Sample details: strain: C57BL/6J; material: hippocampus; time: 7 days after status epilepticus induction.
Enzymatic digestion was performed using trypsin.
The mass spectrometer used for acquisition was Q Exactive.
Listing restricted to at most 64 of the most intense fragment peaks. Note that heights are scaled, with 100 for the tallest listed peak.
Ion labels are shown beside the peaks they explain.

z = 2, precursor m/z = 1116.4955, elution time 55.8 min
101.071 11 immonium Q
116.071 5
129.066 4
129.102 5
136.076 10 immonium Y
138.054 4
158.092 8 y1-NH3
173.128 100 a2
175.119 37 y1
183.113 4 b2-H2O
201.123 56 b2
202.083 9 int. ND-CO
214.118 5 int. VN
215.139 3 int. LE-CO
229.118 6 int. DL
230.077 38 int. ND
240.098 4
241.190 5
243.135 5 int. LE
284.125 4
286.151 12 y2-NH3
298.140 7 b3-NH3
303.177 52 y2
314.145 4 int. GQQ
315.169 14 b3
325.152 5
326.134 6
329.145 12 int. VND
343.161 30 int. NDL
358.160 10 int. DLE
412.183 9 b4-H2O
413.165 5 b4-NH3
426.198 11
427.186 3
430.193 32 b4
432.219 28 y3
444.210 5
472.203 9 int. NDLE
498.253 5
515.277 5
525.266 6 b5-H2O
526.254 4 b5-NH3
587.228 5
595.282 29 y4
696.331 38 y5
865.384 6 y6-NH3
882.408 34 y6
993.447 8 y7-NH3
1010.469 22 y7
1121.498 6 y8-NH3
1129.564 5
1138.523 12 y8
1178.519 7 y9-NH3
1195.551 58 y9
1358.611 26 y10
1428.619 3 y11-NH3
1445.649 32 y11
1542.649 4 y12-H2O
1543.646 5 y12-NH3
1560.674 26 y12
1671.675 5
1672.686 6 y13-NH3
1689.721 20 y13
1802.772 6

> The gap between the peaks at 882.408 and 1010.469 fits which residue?
Delta = 128.061; match: glutamine (Q) (residue mass 128.059).

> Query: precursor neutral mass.
M = (m/z − 1.00728) × 2 = 2230.976 Da.

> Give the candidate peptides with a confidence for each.
TVNDLEDSYGQQWTYEQR (0.99)

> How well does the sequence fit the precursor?
Using the theoretical m/z of 1116.4956, one obtains an error of -0.1 ppm.

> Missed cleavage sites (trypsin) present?
Missed cleavages: none.

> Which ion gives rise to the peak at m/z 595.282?
Peak at m/z 595.282, assigned y4: the last 4 residues (YEQR), charge 1+.